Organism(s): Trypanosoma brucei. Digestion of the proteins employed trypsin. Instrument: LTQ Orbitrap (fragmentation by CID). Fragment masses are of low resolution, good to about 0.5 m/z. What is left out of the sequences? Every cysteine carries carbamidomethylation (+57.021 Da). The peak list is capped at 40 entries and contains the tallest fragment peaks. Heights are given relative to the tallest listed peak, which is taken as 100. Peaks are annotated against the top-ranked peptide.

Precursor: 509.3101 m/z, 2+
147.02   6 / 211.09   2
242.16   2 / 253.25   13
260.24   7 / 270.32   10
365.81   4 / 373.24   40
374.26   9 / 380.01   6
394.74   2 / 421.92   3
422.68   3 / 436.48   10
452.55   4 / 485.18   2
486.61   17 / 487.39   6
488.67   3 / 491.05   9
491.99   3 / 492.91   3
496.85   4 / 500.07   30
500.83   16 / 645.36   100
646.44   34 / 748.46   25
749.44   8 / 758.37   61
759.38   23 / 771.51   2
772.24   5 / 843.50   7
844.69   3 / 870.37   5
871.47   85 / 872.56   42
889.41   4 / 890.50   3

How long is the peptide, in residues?
Its length is 8 residues.

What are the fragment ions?
147.02 [y(1) +K], 260.24 [y(2) +I], 373.24 [y(3) +I], 748.46 [y(6) +PYD], 270.32 [b(2) +LR], 645.36 [b(5) +PYD], 758.37 [b(6) +I], 871.47 [b(7) +I], 436.48 [b(7)++], 253.25 [b(2)-NH3], 843.50 [a(7)], 500.07 [parent-H2O++], 374.26 [y(3) 13C], 646.44 [b(5) 13C], 749.44 [y(6) 13C], 759.38 [b(6) 13C], 872.56 [b(7) 13C]

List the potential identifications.
- LRPYDIIK 0.99